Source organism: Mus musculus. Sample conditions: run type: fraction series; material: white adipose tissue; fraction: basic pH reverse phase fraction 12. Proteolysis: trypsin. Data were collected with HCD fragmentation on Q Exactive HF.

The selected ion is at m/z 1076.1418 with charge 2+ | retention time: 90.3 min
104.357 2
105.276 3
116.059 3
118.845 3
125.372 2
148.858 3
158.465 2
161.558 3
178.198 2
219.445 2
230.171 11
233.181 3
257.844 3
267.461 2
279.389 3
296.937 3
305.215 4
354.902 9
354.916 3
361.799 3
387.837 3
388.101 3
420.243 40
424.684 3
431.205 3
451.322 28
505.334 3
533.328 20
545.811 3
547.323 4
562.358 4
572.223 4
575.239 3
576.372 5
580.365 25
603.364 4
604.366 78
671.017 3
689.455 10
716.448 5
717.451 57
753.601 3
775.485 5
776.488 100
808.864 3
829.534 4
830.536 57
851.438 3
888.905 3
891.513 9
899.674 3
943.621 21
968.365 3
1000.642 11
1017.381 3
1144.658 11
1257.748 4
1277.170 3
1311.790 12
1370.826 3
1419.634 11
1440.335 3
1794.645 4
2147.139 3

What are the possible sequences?
(+304.21)-DLAILLGM(+15.99)LDPVEK(+304.21) [0.99]

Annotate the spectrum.
y4 (776.488), b3 (604.366), b5 (830.536), b4 (717.451), b1 (420.243), y1 (451.322), y2 (580.365), b6 (943.621), b2 (533.328), b10-64 (1311.790), y8-64 (1144.658), b7 (1000.642), a4 (689.455), y5 (891.513), a3 (576.372), intact tag (305.215), y9-64 (1257.748), y2-18 (562.358), y10-64 (1370.826), a2 (505.334)

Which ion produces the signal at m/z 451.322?
At m/z 451.322: y1, corresponding to the last residue (K), charge 1+.